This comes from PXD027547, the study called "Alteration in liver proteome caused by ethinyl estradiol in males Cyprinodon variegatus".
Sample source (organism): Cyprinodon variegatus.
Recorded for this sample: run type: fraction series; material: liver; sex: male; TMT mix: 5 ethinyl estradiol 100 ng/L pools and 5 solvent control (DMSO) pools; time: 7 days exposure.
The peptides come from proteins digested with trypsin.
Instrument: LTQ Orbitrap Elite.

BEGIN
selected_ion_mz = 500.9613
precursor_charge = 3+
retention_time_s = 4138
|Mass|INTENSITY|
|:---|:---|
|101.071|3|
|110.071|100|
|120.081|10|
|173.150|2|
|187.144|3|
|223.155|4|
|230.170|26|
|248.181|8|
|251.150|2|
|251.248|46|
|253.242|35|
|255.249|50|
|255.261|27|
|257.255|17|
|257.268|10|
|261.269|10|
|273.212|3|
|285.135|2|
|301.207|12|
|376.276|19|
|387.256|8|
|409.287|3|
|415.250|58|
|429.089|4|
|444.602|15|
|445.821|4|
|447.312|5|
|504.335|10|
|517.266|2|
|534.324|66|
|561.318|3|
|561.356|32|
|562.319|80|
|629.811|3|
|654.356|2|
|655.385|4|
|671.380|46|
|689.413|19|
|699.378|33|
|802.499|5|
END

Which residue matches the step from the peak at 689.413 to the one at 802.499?
Difference 113.086, in line with leucine or isoleucine (L/I) (residue mass 113.084).

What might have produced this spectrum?
[+229.1629]-ANFHIQGGAK[+229.1629] (very strong, 99%)

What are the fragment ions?
y1 376.28, y2 447.31, y3 504.34, y4 561.36, y5 689.41, y6 802.50, b1 301.21, b2 415.25, b3 562.32, b4 699.38, a1 273.21, a2 387.26, a3 534.32, a4 671.38, int. HI-28 223.16, int. HI 251.15, int. FH 285.14, imm. Q 101.07, imm. H 110.07, imm. F 120.08, cleaved tag 230.17

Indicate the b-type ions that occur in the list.
b1, b2, b3 and b4.

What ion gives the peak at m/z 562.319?
That's b3 at m/z 562.319, in other words the first 3 residues (ANF), charge 1+.